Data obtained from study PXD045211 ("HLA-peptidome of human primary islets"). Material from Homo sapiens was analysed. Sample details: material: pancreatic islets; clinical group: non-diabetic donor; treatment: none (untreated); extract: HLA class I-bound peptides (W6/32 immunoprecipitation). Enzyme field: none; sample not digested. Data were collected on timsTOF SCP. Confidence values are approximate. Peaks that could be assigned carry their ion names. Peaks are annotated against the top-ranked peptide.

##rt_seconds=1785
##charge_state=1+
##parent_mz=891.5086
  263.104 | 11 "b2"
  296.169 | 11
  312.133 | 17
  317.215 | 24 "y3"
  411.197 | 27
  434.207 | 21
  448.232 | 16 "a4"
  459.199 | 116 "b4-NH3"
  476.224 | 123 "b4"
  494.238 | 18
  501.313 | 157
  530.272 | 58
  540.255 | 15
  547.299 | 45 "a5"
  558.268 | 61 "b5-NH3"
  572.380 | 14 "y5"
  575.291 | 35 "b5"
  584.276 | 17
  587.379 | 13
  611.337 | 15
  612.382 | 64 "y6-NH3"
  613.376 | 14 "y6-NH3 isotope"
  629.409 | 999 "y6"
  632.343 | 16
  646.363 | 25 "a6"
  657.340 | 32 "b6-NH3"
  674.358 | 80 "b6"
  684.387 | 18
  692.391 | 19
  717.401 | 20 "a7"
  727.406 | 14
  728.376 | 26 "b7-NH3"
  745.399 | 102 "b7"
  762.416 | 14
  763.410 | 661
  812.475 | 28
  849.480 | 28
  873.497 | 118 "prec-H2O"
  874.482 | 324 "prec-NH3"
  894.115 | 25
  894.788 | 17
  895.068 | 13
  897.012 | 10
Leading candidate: FDGRVVAK
Chance of being right: 0.99
Alternative assignments: none found
Molecular formula: C40H66N12O11
Share of listed intensity explained: 65%
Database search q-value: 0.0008
Observed mass: 890.501 Da